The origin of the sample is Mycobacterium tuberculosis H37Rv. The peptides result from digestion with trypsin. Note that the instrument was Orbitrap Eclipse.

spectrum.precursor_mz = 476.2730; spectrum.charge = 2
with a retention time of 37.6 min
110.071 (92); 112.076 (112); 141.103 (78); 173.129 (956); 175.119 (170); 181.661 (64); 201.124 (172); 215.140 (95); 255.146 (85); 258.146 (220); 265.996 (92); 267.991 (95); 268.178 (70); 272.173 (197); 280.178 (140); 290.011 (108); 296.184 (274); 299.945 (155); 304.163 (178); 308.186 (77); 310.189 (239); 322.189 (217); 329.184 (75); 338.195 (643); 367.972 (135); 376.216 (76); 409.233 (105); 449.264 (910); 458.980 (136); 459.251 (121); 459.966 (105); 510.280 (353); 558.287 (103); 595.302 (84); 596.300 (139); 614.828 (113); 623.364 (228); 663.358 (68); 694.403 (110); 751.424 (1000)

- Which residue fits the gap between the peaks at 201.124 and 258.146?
  Measured gap 57.022 versus residue mass 57.021: a match to glycine (G).

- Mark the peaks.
  175.12  y1 +R
272.17  y2 +P
409.23  y3 +H
510.28  y4 +T
623.36  y5 +I
694.40  y6 +A
751.42  y7 +G
376.22  y7^2+
201.12  b2 +SL
258.15  b3 +G
329.18  b4 +A
255.15  y2-NH3
173.13  a2
215.14  internal-IT
110.07  H immonium

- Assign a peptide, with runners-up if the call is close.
  SLGAITHPR (0.99)